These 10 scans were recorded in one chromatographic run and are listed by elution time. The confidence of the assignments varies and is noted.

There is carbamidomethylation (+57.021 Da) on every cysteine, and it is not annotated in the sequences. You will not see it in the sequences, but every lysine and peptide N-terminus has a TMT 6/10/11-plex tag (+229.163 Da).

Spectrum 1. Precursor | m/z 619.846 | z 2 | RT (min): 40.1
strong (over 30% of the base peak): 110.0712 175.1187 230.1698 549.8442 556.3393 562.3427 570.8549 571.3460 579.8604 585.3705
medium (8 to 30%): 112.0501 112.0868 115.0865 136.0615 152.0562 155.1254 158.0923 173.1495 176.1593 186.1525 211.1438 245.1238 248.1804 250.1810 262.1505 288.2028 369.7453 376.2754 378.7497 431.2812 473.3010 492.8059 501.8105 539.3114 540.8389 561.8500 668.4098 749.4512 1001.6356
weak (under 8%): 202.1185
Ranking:
1. SRT[Phospho]PLISR: 99%
Monoisotopic mass: 1237.6747 Da
Share of listed intensity explained: 42%
Protein's organism: Homo sapiens
Order taken from the database: S1-R2, P4-I6
Matched peaks: 175.1187 -> y1 | 262.1505 -> y2 | 585.3705 -> y5 | 473.3010 -> b2 | 158.0923 -> y1-NH3 | 245.1238 -> y2-NH3 | 668.4098 -> y6-H3PO4 | 556.3393 -> b3-H3PO4 | 570.8549 -> parent-H3PO4++ | 112.0868 -> imm R-NH3 | 230.1698 -> cleaved tag

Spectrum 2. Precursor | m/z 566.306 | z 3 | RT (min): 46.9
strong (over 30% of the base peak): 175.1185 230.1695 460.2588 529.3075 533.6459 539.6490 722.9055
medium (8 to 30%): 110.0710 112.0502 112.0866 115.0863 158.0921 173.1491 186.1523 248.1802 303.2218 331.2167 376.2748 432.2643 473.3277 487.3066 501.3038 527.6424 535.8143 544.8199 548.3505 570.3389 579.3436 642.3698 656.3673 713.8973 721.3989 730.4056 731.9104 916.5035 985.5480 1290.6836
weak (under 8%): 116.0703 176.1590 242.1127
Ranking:
1. TEPSKS[Phospho]PGSLR: 95%
2. TEPS[Phospho]KSPGSLR: 5%
Monoisotopic mass: 1695.8962 Da
Share of listed intensity explained: 53%
Protein's organism: Homo sapiens
Order taken from the database: P3-K5, P7-L10
Matched peaks under the best match: 175.1185 -> y1 | 529.3075 -> y5 | 331.2167 -> b1 | 460.2588 -> b2 | 501.3038 -> b5++ | 158.0921 -> y1-NH3 | 570.3389 -> y9-H3PO4++ | 535.8143 -> b6-H3PO4++ | 656.3673 -> b9-H3PO4++ | 303.2218 -> a1 | 533.6459 -> parent-H3PO4+++ | 242.1127 -> PGS internal | 112.0866 -> imm R-NH3 | 230.1695 -> cleaved tag

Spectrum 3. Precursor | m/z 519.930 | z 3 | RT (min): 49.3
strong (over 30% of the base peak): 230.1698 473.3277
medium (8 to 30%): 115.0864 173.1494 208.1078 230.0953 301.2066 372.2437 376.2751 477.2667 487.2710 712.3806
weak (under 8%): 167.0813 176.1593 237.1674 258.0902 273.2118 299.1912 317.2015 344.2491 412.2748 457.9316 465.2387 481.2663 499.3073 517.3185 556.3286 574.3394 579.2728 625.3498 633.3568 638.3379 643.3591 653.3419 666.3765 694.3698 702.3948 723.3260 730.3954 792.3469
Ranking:
1. SLSGSS[Phospho]PCPK: 65%
2. SLSGS[Phospho]SPCPK: 30%
Protein's organism: Homo sapiens
Matched peaks under the best match: 376.2751 -> y1 | 473.3277 -> y2 | 237.1674 -> y2++ | 633.3568 -> y3 | 317.2015 -> b1 | 517.3185 -> b3 | 574.3394 -> b4 | 412.2748 -> b2-H2O | 499.3073 -> b3-H2O | 556.3286 -> b4-H2O | 643.3591 -> b5-H2O | 730.3954 -> b6-H3PO4 | 487.2710 -> parent-H3PO4+++ | 230.0953 -> PC-CO internal | 258.0902 -> PC internal | 230.1698 -> cleaved tag

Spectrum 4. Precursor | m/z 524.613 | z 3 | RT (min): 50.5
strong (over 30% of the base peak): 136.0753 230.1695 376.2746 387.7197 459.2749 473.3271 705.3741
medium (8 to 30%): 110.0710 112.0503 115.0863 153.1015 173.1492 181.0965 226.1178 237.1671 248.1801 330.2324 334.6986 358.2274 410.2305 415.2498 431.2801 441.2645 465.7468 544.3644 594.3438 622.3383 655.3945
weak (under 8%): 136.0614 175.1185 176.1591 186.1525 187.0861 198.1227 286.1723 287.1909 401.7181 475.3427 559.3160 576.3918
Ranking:
1. GATYT[Phospho]PQAPK: 99%
Monoisotopic mass: 1570.8162 Da
Share of listed intensity explained: 67%
Protein's organism: Homo sapiens
Order taken from the database: T5-Q7
Matched peaks: 376.2746 -> y1 | 473.3271 -> y2 | 237.1671 -> y2++ | 544.3644 -> y3 | 287.1909 -> b1 | 358.2274 -> b2 | 459.2749 -> b3 | 622.3383 -> b4 | 655.3945 -> y4-NH3 | 441.2645 -> b3-H2O | 705.3741 -> b5-H3PO4 | 330.2324 -> a2 | 431.2801 -> a3 | 594.3438 -> a4 | 198.1227 -> PQ-CO internal | 226.1178 -> PQ internal | 136.0753 -> imm Y | 230.1695 -> cleaved tag

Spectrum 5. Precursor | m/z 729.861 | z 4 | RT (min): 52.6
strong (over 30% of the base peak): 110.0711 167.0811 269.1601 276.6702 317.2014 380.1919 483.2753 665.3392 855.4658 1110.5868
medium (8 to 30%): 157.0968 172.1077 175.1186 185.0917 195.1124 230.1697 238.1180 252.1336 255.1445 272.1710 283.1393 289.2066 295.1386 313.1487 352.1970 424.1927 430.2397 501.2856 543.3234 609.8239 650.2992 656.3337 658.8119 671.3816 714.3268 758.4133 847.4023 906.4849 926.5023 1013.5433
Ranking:
1. SPSPPT[Phospho]QHTGQPPGQPSAPSQLSAPR: 45%
2. SPS[Phospho]PPTQHTGQPPGQPSAPSQLSAPR: 40%
3. SPSPPTQHT[Phospho]GQPPGQPSAPSQLSAPR: 15%
Protein's organism: Homo sapiens
Matched peaks under the best match: 175.1186 -> y1 | 272.1710 -> y2 | 172.1077 -> y3++ | 430.2397 -> y4 | 543.3234 -> y5 | 671.3816 -> y6 | 758.4133 -> y7 | 855.4658 -> y8 | 926.5023 -> y9 | 1013.5433 -> y10 | 1110.5868 -> y11 | 317.2014 -> b1 | 501.2856 -> b3 | 650.2992 -> b10++ | 714.3268 -> b11++ | 255.1445 -> y2-NH3 | 483.2753 -> b3-H2O | 906.4849 -> b7-H3PO4 | 665.3392 -> b11-H3PO4++ | 289.2066 -> a1 | 157.0968 -> PS-CO internal | 167.0811 -> PS-H2O internal | 185.0917 -> PS internal | 195.1124 -> PP internal | 252.1336 -> PPG internal | 283.1393 -> GQP internal | 295.1386 -> QPS-H2O internal | 313.1487 -> QPS internal | 380.1919 -> GQPP internal | 424.1927 -> QHTG internal | 110.0711 -> imm H | 230.1697 -> cleaved tag

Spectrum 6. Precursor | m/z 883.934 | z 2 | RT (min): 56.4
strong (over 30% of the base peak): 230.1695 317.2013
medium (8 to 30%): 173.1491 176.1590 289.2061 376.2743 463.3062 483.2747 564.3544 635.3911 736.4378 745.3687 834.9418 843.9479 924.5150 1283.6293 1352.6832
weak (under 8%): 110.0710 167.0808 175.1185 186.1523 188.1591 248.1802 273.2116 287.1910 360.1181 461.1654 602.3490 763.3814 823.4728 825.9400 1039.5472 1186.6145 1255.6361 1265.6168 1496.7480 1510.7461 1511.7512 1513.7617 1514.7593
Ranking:
1. SPS[Phospho]FDTSTATSK: 99%
Monoisotopic mass: 1765.8541 Da
Share of listed intensity explained: 72%
Protein's organism: Homo sapiens
Order taken from the database: P2-S3
Matched peaks: 376.2743 -> y1 | 463.3062 -> y2 | 564.3544 -> y3 | 635.3911 -> y4 | 736.4378 -> y5 | 823.4728 -> y6 | 924.5150 -> y7 | 1039.5472 -> y8 | 1186.6145 -> y9 | 317.2013 -> b1 | 1255.6361 -> y10-H3PO4 | 1352.6832 -> y11-H3PO4 | 483.2747 -> b3-H3PO4 | 745.3687 -> b5-H3PO4 | 289.2061 -> a1 | 834.9418 -> parent-H3PO4++ | 230.1695 -> cleaved tag

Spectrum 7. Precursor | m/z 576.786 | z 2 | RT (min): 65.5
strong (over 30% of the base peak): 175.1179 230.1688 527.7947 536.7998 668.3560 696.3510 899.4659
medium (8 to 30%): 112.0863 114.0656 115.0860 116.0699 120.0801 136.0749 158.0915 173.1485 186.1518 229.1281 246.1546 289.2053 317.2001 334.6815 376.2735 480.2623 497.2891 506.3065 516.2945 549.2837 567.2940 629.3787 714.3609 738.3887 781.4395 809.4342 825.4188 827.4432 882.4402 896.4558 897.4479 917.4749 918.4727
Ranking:
1. SYS[Phospho]FIAR: 99%
Monoisotopic mass: 1151.5579 Da
Share of listed intensity explained: 56%
Protein's organism: Homo sapiens
Order taken from the database: F4-I5
Matched peaks: 175.1179 -> y1 | 246.1546 -> y2 | 506.3065 -> y4 | 317.2001 -> b1 | 480.2623 -> b2 | 158.0915 -> y1-NH3 | 229.1281 -> y2-NH3 | 738.3887 -> y6-H3PO4 | 549.2837 -> b3-H3PO4 | 696.3510 -> b4-H3PO4 | 809.4342 -> b5-H3PO4 | 289.2053 -> a1 | 527.7947 -> parent-H3PO4++ | 112.0863 -> imm R-NH3 | 120.0801 -> imm F | 136.0749 -> imm Y | 230.1688 -> cleaved tag

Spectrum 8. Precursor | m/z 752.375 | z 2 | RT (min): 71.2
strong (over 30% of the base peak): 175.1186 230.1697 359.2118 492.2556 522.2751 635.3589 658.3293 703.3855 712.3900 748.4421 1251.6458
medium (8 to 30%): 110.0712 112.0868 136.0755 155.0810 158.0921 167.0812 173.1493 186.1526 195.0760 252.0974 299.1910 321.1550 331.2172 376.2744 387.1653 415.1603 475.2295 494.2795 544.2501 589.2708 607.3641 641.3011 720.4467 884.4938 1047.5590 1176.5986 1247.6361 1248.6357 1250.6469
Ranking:
1. EYIIPS[Phospho]PGYR: 99%
Monoisotopic mass: 1502.7373 Da
Share of listed intensity explained: 74%
Protein's organism: Homo sapiens
Order taken from the database: P5-S6, P7-Y9
Matched peaks: 175.1186 -> y1 | 492.2556 -> y4 | 359.2118 -> b1 | 522.2751 -> b2 | 635.3589 -> b3 | 748.4421 -> b4 | 158.0921 -> y1-NH3 | 321.1550 -> y2-NH3 | 475.2295 -> y4-NH3 | 658.3293 -> y6-H3PO4 | 884.4938 -> y8-H3PO4 | 1047.5590 -> y9-H3PO4 | 331.2172 -> a1 | 494.2795 -> a2 | 607.3641 -> a3 | 720.4467 -> a4 | 703.3855 -> parent-H3PO4++ | 155.0810 -> PG internal | 112.0868 -> imm R-NH3 | 136.0755 -> imm Y | 230.1697 -> cleaved tag

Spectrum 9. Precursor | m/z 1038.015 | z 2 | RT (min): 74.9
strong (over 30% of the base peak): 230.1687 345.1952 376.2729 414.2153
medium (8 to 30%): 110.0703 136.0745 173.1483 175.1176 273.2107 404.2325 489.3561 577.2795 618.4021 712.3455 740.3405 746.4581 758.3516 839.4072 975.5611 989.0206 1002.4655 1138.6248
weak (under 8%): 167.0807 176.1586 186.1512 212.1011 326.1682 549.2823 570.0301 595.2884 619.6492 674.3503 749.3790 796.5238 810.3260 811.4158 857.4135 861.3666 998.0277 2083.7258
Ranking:
1. DS[Phospho]YYVYTQQELK: 99%
Monoisotopic mass: 2074.0066 Da
Share of listed intensity explained: 64%
Protein's organism: Homo sapiens
Order taken from the database: S2-V5, T7-Q8
Matched peaks: 376.2729 -> y1 | 489.3561 -> y2 | 618.4021 -> y3 | 746.4581 -> y4 | 975.5611 -> y6 | 1138.6248 -> y7 | 345.1952 -> b1 | 414.2153 -> b2-H3PO4 | 577.2795 -> b3-H3PO4 | 740.3405 -> b4-H3PO4 | 839.4072 -> b5-H3PO4 | 1002.4655 -> b6-H3PO4 | 989.0206 -> parent-H3PO4++ | 136.0745 -> imm Y | 230.1687 -> cleaved tag

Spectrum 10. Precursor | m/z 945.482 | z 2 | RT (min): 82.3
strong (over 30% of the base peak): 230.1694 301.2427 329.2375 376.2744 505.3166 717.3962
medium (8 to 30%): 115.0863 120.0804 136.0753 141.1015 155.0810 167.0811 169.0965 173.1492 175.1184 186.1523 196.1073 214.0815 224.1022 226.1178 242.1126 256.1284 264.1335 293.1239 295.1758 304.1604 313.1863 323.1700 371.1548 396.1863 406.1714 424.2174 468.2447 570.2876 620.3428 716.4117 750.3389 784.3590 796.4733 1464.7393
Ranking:
1. VPQLEIVPNS[Phospho]AEER: 90%
Monoisotopic mass: 1888.9498 Da
Share of listed intensity explained: 27%
Protein's organism: Bos taurus
Order taken from the database: P2-E5, I6-E12
Matched peaks: 175.1184 -> y1 | 304.1604 -> y2 | 329.2375 -> b1 | 796.4733 -> b5 | 784.3590 -> y7-H3PO4 | 301.2427 -> a1 | 230.1694 -> cleaved tag

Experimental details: The sample comes from Homo sapiens. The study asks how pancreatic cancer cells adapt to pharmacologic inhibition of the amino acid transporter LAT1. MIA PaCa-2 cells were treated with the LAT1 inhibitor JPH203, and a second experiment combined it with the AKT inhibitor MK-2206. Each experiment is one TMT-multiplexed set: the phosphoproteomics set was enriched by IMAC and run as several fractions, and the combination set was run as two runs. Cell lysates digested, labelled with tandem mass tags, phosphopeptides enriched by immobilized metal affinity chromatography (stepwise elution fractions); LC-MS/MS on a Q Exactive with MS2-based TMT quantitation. Enzymatic digestion was performed using trypsin. Acquired on Q Exactive.